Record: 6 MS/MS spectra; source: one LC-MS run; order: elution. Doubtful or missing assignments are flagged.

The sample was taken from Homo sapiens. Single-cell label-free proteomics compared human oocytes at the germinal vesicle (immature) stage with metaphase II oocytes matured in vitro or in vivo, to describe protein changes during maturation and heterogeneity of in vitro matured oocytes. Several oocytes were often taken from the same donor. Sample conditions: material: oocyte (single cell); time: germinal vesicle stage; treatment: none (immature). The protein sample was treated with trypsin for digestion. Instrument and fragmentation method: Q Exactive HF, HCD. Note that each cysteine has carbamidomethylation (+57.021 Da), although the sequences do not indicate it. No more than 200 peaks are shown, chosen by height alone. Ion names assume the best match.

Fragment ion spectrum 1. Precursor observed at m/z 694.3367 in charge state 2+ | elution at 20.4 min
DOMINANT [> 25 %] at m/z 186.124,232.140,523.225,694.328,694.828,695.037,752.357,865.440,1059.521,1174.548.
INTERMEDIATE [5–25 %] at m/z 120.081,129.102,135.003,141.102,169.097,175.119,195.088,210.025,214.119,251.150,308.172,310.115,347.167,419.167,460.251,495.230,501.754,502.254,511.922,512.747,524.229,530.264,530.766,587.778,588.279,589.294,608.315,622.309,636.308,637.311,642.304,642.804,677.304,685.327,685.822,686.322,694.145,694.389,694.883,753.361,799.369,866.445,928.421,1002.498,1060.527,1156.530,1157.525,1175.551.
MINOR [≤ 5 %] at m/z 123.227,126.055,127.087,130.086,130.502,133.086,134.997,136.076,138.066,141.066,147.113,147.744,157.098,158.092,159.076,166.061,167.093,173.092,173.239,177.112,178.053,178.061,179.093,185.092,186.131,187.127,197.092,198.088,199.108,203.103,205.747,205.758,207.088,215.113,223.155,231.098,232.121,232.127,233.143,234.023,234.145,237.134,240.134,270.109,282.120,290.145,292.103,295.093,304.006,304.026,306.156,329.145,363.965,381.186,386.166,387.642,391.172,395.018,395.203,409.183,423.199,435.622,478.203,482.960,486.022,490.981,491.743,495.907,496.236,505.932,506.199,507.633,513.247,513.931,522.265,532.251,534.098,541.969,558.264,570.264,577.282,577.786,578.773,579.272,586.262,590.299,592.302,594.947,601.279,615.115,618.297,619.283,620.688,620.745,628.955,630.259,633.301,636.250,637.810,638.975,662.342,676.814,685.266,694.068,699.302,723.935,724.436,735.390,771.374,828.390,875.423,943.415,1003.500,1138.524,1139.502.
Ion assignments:
- Imm-Y, 136.076
- y1-NH3+, 158.092
- int. GH-CO, 167.093
- y1+, 175.119
- a2+, 186.124
- a2+ isotope, 187.127
- int. GH, 195.088
- b2-NH3+, 197.092
- b2+, 214.119
- y2-NH3+, 215.113
- int. HL-CO, 223.155
- y2+, 232.140
- y2+ isotope, 233.143
- int. HL, 251.150
- int. GHL, 308.172
- int. DGH, 310.115
- b3+, 329.145
- y3+, 347.167
- b4+, 386.166
- int. VDGH, 409.183
- int. DGHL, 423.199
- y4+, 460.251
- a5+, 495.230
- a5+ isotope, 496.236
- y8++, 501.754
- y8++ isotope, 502.254
- b5-NH3+, 506.199
- b5+, 523.225
- b5+ isotope, 524.229
- y9++, 530.264
- y9++ isotope, 530.766
- b10++, 578.773
- b10++ isotope, 579.272
- y10++, 587.778
- y10++ isotope, 588.279
- y5+, 589.294
- y5+ isotope, 590.299
- a6+, 608.315
- b6-H2O+, 618.297
- b6-NH3+, 619.283
- b6+, 636.308
- b6+ isotope, 637.311
- precursor-H2O++, 685.327
- precursor-NH3++, 685.822
- precursor-NH3++ isotope, 686.322
- precursor++, 694.328
- precursor++ isotope, 694.828
- y6+, 752.357
- y6+ isotope, 753.361
- a7+, 771.374
- b7+, 799.369
- y7+, 865.440
- y7+ isotope, 866.445
- b8+, 928.421
- y8+, 1002.498
- y8+ isotope, 1003.500
- y9+, 1059.521
- y9+ isotope, 1060.527
- b10-H2O+, 1138.524
- b10-NH3+, 1139.502
- b10+, 1156.530
- b10+ isotope, 1157.525
- y10+, 1174.548
- y10+ isotope, 1175.551
First choice: NVDGHLYELDGR, almost certain
Intensity explained: 71% | Protein: Ubiquitin carboxyl-terminal hydrolase isozyme L1 (UCHL1, P09936) | Protein's organism: Homo sapiens | Observed mass: 1386.659 Da

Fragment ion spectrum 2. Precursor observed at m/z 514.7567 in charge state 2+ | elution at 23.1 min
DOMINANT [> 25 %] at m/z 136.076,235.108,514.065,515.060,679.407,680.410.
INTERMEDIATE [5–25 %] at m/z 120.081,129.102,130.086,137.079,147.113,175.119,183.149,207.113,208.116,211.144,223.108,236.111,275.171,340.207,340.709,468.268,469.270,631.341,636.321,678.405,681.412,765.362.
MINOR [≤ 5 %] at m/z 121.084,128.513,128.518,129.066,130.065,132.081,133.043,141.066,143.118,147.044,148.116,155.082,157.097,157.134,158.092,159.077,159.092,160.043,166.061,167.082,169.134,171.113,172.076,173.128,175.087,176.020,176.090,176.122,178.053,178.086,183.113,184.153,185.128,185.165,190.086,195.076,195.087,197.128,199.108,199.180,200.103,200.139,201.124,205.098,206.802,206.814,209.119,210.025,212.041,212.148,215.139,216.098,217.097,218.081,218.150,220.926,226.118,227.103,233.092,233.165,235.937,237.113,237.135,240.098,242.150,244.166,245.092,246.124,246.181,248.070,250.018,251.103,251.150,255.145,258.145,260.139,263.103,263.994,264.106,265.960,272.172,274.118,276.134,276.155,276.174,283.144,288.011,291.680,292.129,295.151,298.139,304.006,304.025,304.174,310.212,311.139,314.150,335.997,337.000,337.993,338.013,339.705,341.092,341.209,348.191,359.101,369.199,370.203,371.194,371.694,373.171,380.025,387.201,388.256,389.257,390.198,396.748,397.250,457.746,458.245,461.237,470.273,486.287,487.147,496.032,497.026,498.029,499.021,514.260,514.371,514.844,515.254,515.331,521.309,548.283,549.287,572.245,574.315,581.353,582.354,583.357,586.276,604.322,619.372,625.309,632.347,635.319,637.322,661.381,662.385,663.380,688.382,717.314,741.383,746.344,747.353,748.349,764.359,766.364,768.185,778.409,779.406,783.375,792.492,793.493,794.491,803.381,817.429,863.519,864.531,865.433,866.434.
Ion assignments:
- Imm-F, 120.081
- Imm-F isotope, 121.084
- y1-H2O+, 129.102
- y1-NH3+, 130.086
- Imm-Y, 136.076
- Imm-Y isotope, 137.079
- y1+, 147.113
- y1+ isotope, 148.116
- a2+, 223.108
- b2-H2O+, 233.092
- int. GLA, 242.150
- b2+, 251.103
- y2-H2O+, 258.145
- int. SFG-H2O, 274.118
- y2+, 276.155
- int. SFG, 292.129
- y3-NH3+, 373.171
- y3+, 390.198
- y4+, 461.237
- y5+, 574.315
- y6+, 631.341
- y6+ isotope, 632.347
- y7+, 778.409
- y7+ isotope, 779.406
- y8+, 865.433
- y8+ isotope, 866.434
First choice: YSFGLANEK, almost certain
Intensity explained: 17% | Protein: NACHT, LRR and PYD domains-containing protein 2 (NLRP2, Q9NX02) | Protein's organism: Homo sapiens | Observed mass: 1027.499 Da

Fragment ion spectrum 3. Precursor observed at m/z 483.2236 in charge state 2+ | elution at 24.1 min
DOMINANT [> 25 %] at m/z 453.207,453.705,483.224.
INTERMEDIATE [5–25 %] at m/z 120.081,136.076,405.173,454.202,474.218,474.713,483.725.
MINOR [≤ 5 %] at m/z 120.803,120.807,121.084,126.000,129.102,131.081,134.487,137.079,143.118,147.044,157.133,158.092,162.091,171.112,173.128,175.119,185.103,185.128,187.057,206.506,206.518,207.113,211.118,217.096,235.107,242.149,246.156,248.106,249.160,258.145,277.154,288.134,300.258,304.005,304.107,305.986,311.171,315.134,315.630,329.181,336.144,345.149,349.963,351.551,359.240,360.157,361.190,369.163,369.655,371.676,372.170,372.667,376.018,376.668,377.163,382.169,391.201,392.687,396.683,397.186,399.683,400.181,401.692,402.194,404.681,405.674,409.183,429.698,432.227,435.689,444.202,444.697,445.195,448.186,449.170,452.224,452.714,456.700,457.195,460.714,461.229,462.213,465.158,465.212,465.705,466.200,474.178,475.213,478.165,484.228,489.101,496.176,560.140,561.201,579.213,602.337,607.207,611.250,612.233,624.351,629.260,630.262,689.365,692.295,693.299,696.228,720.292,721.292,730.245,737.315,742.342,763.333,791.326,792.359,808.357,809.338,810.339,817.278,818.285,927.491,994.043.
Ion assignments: -
First choice: unassigned
Observed mass: 964.433 Da

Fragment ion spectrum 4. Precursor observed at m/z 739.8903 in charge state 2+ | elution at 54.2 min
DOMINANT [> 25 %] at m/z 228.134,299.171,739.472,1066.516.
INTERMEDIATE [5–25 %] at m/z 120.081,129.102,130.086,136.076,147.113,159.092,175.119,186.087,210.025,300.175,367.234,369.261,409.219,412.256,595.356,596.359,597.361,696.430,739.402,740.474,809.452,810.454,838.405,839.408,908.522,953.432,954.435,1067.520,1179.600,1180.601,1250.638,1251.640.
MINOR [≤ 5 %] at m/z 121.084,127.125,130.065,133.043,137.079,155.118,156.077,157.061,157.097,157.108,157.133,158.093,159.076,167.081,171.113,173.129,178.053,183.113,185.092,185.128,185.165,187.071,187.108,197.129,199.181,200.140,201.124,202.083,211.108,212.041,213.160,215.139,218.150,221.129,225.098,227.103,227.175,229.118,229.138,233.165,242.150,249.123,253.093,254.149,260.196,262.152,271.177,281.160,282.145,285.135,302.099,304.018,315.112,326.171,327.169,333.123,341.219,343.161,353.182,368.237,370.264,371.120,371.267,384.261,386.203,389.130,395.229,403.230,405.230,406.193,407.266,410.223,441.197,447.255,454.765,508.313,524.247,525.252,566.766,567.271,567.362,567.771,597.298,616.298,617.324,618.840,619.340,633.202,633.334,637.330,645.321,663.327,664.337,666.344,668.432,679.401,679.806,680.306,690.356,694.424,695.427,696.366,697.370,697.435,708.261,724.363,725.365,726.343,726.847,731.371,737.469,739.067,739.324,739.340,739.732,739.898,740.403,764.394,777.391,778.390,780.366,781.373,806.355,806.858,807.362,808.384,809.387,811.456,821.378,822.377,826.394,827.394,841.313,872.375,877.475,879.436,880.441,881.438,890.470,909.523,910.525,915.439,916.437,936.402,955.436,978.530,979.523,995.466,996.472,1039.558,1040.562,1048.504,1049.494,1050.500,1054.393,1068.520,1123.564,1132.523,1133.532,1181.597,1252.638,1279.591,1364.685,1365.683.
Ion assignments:
- Imm-F, 120.081
- Imm-F isotope, 121.084
- y1-H2O+, 157.108
- int. AI-CO, 157.133
- y1-NH3+, 158.093
- int. SL-CO, 173.129
- y1+, 175.119
- int. SL-H2O, 183.113
- int. AI, 185.128
- int. NA, 186.087
- int. IL-CO, 199.181
- a2+, 200.140
- int. SL, 201.124
- int. NS, 202.083
- b2-NH3+, 211.108
- int. IL, 227.175
- b2+, 228.134
- int. LD, 229.118
- b2+ isotope, 229.138
- y2+, 262.152
- a3+, 271.177
- b3-H2O+, 281.160
- b3-NH3+, 282.145
- b3+, 299.171
- b3+ isotope, 300.175
- int. LDN, 343.161
- a4+, 384.261
- b4-NH3+, 395.229
- y3+, 409.219
- y3+ isotope, 410.223
- b4+, 412.256
- b5-NH3+, 508.313
- y4+, 524.247
- y4+ isotope, 525.252
- y5+, 637.330
- y6+, 724.363
- y6+ isotope, 725.365
- y7-NH3+, 821.378
- y7-NH3+ isotope, 822.377
- y7+, 838.405
- y7+ isotope, 839.408
- y8-NH3+, 936.402
- y8+, 953.432
- y8+ isotope, 954.435
- y8+ 2nd isotope, 955.436
- y9-H2O+, 1048.504
- y9-NH3+, 1049.494
- y9-NH3+ isotope, 1050.500
- y9+, 1066.516
- y9+ isotope, 1067.520
- y9+ 2nd isotope, 1068.520
- y10+, 1179.600
- y10+ isotope, 1180.601
- y10+ 2nd isotope, 1181.597
- y11+, 1250.638
- y11+ isotope, 1251.640
- y11+ 2nd isotope, 1252.638
- y12+, 1364.685
- y12+ isotope, 1365.683
First choice: INAILDNSLDFSR as its M+1 isotope, almost certain
Intensity explained: 45% | Protein: Cytoplasmic polyadenylation element-binding protein 1 (CPEB1, Q9BZB8) | Protein's organism: Homo sapiens | Observed mass: 1477.766 Da (M+1 peak)

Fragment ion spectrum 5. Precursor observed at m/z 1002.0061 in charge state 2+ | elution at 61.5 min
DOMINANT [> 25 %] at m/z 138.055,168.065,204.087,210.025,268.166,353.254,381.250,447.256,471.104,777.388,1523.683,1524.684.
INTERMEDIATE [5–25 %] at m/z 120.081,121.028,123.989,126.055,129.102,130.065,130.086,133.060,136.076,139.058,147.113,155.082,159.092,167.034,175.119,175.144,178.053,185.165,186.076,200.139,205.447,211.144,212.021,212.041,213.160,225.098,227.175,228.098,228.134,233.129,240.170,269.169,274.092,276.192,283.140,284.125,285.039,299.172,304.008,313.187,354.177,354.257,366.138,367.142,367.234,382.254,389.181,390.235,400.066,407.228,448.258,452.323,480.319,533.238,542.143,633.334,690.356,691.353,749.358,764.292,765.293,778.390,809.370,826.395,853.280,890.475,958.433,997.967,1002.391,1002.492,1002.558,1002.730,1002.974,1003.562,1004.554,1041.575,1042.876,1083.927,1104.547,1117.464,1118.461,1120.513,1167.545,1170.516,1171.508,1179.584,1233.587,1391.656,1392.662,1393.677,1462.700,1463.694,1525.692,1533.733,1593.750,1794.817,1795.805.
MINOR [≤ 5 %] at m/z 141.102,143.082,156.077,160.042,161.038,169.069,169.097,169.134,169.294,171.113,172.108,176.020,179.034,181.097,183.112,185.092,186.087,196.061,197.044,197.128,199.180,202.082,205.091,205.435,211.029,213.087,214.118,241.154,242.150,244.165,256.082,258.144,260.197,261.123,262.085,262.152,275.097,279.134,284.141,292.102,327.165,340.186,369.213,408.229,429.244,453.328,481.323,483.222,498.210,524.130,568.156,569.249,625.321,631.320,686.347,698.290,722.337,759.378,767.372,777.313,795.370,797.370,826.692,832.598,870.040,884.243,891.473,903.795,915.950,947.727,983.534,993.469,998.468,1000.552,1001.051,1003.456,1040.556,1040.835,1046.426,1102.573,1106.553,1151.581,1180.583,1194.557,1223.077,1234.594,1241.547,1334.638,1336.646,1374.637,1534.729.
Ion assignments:
- y1-H2O+, 129.102
- y1-NH3+, 130.086
- Imm-Y, 136.076
- y1+, 147.113
- b2+, 155.082
- a3+, 240.170
- b3+, 268.166
- b3+ isotope, 269.169
- int. PAN, 283.140
- int. APD, 284.125
- int. PAN isotope, 284.141
- a4+, 353.254
- int. PANA, 354.177
- a4+ isotope, 354.257
- b4+, 381.250
- b4+ isotope, 382.254
- y3+, 407.228
- y3+ isotope, 408.229
- a5+, 452.323
- a5+ isotope, 453.328
- b5+, 480.319
- b5+ isotope, 481.323
- int. PDYCID, 764.292
- int. PDYCID isotope, 765.293
- y6+, 795.370
- y16-H2O++, 915.950
- y7+, 958.433
- y9+, 1170.516
- y10+, 1241.547
- y13+, 1523.683
- y13+ isotope, 1524.684
- y13+ 2nd isotope, 1525.692
First choice: PGLLVPANAPDYCIDPYK, almost certain
Intensity explained: 27% | Protein: Protein ZAR1-like (ZAR1L, A6NP61) | Protein's organism: Homo sapiens | Observed mass: 2001.998 Da

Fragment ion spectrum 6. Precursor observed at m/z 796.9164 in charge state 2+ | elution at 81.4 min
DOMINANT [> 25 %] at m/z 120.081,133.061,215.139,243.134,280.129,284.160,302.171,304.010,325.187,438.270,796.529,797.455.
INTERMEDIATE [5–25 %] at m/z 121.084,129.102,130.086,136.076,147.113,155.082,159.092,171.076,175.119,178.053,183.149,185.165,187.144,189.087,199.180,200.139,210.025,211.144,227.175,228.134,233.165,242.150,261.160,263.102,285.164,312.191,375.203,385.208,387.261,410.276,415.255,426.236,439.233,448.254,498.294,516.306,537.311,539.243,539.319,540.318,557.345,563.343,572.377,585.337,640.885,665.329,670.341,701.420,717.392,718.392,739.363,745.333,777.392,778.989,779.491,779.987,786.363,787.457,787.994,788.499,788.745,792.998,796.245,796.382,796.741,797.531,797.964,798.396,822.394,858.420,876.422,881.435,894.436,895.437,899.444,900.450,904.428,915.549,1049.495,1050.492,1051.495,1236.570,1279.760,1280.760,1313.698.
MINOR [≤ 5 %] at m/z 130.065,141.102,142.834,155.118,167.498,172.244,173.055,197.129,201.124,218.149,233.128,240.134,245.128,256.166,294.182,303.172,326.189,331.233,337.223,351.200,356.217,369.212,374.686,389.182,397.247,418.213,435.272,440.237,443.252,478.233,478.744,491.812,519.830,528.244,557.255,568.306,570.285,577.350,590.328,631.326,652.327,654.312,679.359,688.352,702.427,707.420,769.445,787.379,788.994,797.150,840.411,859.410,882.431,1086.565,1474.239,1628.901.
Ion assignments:
- Imm-F, 120.081
- Imm-F isotope, 121.084
- y1+, 133.061
- b2-H2O+, 171.076
- b2+, 189.087
- y2-NH3+, 263.102
- y2+, 280.129
- b3-H2O+, 284.160
- b3-H2O+ isotope, 285.164
- int. TPI-H2O, 294.182
- b3+, 302.171
- b3+ isotope, 303.172
- int. TPI, 312.191
- int. PIN, 325.187
- int. PIN isotope, 326.189
- y3-H2O+, 375.203
- a4+, 387.261
- b4-H2O+, 397.247
- b4+, 415.255
- int. TPIN, 426.236
- int. PINL, 438.270
- int. LITD, 443.252
- b5-H2O+, 498.294
- b5+, 516.306
- int. PINLF, 585.337
- b6+, 631.326
- b7-H2O+, 670.341
- b7+, 688.352
- y6+, 717.392
- y6+ isotope, 718.392
- b9-H2O+, 858.420
- b11+, 1086.565
- b13+, 1313.698
First choice: STLITDGSTPINLFN, almost certain
Intensity explained: 39% | Protein: Major vault protein (MVP, Q14764) | Protein's organism: Homo sapiens | Observed mass: 1591.818 Da